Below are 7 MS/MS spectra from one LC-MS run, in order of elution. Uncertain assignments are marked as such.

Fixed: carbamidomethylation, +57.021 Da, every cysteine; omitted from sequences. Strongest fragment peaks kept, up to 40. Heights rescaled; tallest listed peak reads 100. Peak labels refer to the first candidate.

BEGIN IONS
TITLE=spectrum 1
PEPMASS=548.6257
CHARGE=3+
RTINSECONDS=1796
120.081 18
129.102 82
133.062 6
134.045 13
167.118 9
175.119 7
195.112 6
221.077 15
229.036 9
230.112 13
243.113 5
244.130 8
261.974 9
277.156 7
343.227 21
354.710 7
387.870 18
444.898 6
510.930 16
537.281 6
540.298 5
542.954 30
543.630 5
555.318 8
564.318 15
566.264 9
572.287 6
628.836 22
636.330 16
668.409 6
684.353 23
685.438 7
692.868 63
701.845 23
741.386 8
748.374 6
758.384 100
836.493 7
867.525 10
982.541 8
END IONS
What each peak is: 685.44 y5, 343.23 y5^2+, 564.32 y9^2+, 628.84 y10^2+ +E, 692.87 y11^2+ +Q, 758.38 y12^2+ +M, 668.41 y5-NH3, 982.54 y8-NH3, 555.32 y9-H2O^2+, 684.35 y11-NH3^2+, 243.11 b2-NH3, 748.37 b12-NH3^2+, 542.95 precursor-NH3^3+
Possible sequences:
* KMQEQQADLQRRL: very likely
Modifications: none; Explained intensity: 48%; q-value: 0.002

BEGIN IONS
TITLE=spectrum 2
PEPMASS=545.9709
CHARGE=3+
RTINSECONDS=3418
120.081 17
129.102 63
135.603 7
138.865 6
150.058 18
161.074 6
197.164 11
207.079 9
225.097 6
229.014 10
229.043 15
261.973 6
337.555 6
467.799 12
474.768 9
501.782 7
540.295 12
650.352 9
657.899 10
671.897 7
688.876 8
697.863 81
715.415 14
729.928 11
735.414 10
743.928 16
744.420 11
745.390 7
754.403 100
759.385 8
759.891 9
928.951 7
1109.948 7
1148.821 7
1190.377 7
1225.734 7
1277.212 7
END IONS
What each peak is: 150.06 y1 +M, 207.08 y2 +G, 697.86 y12^2+, 754.40 y13^2+ +I, 671.90 b11^2+, 715.42 b12^2+ +S, 743.93 b13^2+ +G, 745.39 y13-H2O^2+, 735.41 b13-NH3^2+, 540.30 precursor-NH3^3+, 120.08 imm F
Possible sequences:
* KISFRVNREIVSGM: very likely
Modifications: none; Explained intensity: 52%; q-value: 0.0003

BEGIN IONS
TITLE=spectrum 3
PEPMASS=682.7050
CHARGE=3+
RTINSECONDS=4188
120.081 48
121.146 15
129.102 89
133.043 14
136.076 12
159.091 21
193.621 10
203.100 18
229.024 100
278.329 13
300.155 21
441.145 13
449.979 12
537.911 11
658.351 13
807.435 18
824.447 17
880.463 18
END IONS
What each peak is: 203.10 y2 +PS, 300.16 y3 +P, 807.44 b7, 824.45 b15^2+
Possible sequences:
* KLEGHELPADLPPHLVPPS: toss-up

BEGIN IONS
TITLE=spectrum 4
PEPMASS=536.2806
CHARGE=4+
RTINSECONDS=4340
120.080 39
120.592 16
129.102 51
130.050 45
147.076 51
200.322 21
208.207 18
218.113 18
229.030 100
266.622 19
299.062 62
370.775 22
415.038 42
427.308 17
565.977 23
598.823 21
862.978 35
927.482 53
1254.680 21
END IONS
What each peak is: 147.08 y1 +Q, 218.11 y2 +A, 129.10 b2^2+ +KK, 927.48 b16^2+, 130.05 y1-NH3
Possible sequences:
* KKEEELQAALARVEEEAAQ: very likely
Modifications: none; Explained intensity: 32%; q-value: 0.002

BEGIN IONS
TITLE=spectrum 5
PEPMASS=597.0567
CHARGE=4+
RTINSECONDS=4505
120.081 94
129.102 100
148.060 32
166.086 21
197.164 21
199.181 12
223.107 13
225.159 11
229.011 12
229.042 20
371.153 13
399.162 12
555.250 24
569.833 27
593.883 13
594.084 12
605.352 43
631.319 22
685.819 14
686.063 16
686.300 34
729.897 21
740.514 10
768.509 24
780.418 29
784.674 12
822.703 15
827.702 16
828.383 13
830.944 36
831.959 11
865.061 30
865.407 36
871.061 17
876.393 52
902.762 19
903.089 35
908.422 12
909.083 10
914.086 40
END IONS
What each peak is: 148.06 y1 +E, 399.16 y3 +NH, 555.25 y5 +GV, 686.30 y6 +M, 768.51 b7, 569.83 b11^2+, 605.35 b12^2+ +A, 740.51 a7, 371.15 PSAD internal, 120.08 imm F
Possible sequences:
* KRVIISAPSADAPM(+15.99)FVMGVNHE: likely
* KRVIISAPSADAPMFVM(+15.99)GVNHE: long shot
Too few site-determining ions to place the modification firmly.

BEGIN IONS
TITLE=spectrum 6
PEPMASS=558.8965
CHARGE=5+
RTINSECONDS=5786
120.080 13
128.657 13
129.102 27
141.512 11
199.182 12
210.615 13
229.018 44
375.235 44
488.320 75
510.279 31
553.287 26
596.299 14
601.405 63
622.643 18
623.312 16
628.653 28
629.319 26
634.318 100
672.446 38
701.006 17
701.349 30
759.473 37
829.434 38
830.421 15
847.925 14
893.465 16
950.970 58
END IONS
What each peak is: 375.24 y3 +SLR, 488.32 y4 +I, 601.41 y5 +L, 672.45 y6 +A, 759.47 y7 +S, 510.28 b13^3+, 829.43 b14^2+ +E, 553.29 b14^3+, 893.47 b15^2+ +Q, 950.97 b16^2+ +D, 634.32 b16^3+, 623.31 y11-NH3^2+, 120.08 b2-H2O^2+
Possible sequences:
* KQAEFGRREIEIAEQDMSALISLR: very likely
Modifications: none; Explained intensity: 66%; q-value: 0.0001

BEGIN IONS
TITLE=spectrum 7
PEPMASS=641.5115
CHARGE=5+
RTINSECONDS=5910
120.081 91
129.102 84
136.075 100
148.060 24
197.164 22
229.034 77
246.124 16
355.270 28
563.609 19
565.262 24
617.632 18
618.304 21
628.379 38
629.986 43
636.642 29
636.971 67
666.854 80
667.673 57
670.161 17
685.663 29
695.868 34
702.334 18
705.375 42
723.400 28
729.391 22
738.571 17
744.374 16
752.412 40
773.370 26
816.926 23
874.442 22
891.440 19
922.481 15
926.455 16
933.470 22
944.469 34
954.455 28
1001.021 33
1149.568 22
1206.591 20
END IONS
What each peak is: 148.06 y1 +E, 565.26 y5, 702.33 y6 +H, 773.37 y7 +A, 617.63 y16^3+, 954.46 y17^2+ +G, 636.64 y17^3+, 685.66 y18^3+ +F, 355.27 b3 +KLI, 628.38 b5 +SW, 1149.57 b9, 120.08 imm F, 136.08 imm Y
Possible sequences:
* KLISWYDNEFGYSNRVVDLMAHMASKE: very likely
Modifications: none; Explained intensity: 34%; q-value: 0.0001

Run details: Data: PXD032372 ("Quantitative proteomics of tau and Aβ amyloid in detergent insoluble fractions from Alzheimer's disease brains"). The sample comes from Homo sapiens. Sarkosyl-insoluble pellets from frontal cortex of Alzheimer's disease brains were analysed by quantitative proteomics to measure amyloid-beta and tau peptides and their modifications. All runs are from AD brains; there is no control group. Sample details: material: frontal cortex; clinical group: Alzheimer's disease. Proteins were subjected to digestion with Lys-N. Run on Orbitrap Eclipse, fragmented with HCD.